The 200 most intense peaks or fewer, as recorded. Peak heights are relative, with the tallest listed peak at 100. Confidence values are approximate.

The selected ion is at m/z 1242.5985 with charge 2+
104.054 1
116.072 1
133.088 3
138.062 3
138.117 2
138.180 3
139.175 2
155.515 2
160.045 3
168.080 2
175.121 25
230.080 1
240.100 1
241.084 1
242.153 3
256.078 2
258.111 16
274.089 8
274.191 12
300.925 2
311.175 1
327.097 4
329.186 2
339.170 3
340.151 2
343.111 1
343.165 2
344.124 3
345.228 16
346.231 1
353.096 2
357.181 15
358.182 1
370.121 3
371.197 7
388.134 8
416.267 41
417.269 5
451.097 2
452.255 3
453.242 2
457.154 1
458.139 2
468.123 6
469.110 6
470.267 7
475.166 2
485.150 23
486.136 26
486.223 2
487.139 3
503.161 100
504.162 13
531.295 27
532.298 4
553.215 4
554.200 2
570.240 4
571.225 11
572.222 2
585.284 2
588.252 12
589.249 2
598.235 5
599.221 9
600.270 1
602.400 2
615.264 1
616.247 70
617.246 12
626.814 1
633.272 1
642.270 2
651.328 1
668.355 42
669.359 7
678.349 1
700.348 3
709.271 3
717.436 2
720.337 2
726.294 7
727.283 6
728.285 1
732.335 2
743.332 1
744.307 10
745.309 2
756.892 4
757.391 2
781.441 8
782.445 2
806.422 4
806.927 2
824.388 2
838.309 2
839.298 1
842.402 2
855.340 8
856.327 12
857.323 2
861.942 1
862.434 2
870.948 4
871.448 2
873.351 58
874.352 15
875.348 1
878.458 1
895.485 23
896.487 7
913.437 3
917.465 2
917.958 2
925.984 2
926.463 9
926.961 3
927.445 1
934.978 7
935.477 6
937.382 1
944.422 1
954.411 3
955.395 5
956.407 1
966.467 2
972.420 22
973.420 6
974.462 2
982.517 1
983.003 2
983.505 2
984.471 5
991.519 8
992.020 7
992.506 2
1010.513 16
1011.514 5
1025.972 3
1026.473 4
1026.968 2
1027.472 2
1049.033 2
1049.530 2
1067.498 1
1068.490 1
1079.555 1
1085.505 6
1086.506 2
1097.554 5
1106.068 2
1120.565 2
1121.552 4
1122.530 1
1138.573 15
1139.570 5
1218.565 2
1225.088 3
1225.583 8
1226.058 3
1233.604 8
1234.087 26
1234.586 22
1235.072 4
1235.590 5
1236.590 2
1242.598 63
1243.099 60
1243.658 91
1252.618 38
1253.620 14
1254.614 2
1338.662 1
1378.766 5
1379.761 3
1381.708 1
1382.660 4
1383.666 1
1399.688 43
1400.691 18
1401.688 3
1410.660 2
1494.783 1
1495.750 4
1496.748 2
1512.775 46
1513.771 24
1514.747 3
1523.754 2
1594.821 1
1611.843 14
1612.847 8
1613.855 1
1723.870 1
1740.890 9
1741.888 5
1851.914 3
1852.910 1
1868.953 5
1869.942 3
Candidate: no reliable match

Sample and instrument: Digest: trypsin. Recorded with HCD fragmentation (instrument: Q Exactive HF-X).